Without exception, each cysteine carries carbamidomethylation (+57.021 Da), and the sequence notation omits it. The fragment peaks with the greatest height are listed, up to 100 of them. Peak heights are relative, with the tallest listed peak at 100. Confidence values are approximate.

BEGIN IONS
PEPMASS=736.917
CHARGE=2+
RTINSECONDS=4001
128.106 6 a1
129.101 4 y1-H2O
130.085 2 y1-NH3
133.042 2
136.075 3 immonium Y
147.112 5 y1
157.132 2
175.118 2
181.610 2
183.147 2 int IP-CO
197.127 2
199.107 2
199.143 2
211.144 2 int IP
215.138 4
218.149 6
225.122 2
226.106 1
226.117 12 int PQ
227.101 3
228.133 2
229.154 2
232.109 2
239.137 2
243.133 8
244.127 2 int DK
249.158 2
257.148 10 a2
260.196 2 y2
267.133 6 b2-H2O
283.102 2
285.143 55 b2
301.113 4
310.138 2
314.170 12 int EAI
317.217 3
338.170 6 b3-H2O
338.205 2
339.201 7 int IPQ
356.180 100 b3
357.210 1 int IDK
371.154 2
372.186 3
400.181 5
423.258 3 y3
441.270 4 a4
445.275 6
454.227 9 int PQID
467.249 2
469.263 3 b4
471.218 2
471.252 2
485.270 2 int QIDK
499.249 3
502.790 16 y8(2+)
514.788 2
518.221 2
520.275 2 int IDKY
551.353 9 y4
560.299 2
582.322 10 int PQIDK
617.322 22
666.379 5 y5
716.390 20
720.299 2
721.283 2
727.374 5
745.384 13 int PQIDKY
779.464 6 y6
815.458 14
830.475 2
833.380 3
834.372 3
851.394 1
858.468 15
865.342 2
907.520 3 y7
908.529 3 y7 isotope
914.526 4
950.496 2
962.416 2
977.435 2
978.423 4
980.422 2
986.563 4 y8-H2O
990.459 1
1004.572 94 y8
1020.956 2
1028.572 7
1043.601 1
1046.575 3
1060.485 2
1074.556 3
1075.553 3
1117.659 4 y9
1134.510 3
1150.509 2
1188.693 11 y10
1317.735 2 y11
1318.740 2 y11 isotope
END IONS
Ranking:
* [Acetyl]-IEAIPQIDKYLK 0.85
Chemical formula: C69H113N15O20
Bonds covered: 11 of 11
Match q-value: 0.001
Protein: Glutathione S-transferase class-mu 26 kDa isozyme (P08515)
Location: 183-194
Organism: Schistosoma japonicum
Neutral mass: 1471.819 Da

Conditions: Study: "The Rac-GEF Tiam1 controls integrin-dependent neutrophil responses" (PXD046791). The biological material was derived from Mus musculus. Conditions of this sample: material: neutrophils; treatment: fMLP; bait GST-Rac1-G15A; extract: GST-Rac1-G15A pull-down, high-pH reversed-phase fractions. Digest: trypsin. MS instrument: Orbitrap Fusion Lumos | fragmentation: HCD.